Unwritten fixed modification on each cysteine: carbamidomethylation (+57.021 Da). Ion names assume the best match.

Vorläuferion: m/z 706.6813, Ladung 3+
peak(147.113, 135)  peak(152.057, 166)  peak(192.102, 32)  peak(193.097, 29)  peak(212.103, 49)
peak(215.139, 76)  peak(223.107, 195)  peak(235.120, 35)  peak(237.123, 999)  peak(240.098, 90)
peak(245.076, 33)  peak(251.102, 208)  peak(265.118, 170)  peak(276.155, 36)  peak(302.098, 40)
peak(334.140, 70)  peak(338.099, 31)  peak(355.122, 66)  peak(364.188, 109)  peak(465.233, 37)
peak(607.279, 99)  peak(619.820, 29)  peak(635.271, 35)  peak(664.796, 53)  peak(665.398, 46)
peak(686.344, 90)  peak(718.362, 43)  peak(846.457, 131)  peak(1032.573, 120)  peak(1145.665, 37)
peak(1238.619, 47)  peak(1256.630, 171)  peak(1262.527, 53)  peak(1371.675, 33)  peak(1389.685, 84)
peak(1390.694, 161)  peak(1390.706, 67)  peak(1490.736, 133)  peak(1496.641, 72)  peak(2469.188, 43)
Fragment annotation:
* 147.113 = y1
* 276.155 = y2
* 718.362 = y6
* 846.457 = y7
* 1389.685 = y11
* 1490.736 = y12
* 265.118 = b2
* 1371.675 = y11-H2O
* 686.344 = y11-H2O++
* 334.140 = b3-H2O
* 237.123 = a2
* 215.139 = int LT
* 223.107 = int YS-CO
* 251.102 = int YS
* 364.188 = int SYL
* 465.233 = int SYLT
Peptide call: TYSYLTPDLW[Dioxidation]KEEALEK
P(correct): 35%
Competing matches: none in contention

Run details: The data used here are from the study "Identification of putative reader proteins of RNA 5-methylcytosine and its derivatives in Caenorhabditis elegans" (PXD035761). Sample from Caenorhabditis elegans. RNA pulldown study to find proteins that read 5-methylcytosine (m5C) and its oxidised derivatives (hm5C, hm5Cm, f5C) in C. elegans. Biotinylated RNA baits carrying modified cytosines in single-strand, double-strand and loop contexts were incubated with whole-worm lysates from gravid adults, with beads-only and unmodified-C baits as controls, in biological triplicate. Sample details: material: whole worm lysate, RNA bait pulldown; time: gravid adult; medium: NGM plates with E. coli HB101. The enzyme used for digestion was trypsin. The mass spectrometer used for acquisition was Q Exactive. Multiply charged fragments may be listed at their singly charged m/z, since the data were charge-deconvoluted.